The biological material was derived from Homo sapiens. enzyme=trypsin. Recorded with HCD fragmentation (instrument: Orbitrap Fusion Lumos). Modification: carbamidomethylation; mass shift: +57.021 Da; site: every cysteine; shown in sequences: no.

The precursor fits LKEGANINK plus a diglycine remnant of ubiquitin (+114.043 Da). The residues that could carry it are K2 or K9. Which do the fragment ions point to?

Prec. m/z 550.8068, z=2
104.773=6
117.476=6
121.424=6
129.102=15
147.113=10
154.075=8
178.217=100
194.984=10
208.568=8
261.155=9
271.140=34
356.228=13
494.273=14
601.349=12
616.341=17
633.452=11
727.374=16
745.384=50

It is on K2, making the peptide LK[+114.0429]EGANINK. The ions y6 at 616.341, b6 at 727.374 and y7 at 745.384 fit K2 and not K9.

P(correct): 99%
Annotated peaks:
  129.102 y1-H2O
  147.113 y1
  261.155 y2
  356.228 b2
  616.341 y6
  727.374 b6
  745.384 y7